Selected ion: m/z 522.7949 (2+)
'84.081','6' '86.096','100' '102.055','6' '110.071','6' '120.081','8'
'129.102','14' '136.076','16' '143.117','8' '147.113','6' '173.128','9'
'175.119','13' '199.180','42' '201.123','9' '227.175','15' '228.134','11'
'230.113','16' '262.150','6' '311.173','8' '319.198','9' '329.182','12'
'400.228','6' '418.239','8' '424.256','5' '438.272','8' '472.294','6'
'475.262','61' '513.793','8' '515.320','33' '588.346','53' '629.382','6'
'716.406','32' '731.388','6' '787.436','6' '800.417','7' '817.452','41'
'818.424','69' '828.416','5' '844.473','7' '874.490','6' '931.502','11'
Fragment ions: Imm-L/I at 86.096 | y1 at 175.119 | b3 at 228.134 | int TQ at 230.113 | y2 at 262.150 | b4-H2O at 311.173 | b4 at 329.182 | y4-H2O at 400.228 | y4 at 418.239 | y5 at 475.262 | precursor-H2O++ at 513.793 | y6 at 588.346 | y7 at 716.406 | y8 at 817.452
Likeliest peptide: GGITQLGGVSR
How sure: 0.99
Molecular formula: C43H77N15O15
Calculated monoisotopic mass: 1043.5724 Da
Matched intensity: 53%
Cleavages seen: 7 of 10
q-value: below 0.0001
Source protein: EF hand domain-containing protein (TGME49_216620, A0A125YJZ8)

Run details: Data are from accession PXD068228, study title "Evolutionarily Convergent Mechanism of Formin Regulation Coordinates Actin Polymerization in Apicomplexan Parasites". Species sampled: Toxoplasma gondii ME49. Recorded for this sample: strain: ME49; extract: in-gel tryptic digest. The digest was prepared with trypsin. Acquired on Orbitrap Eclipse.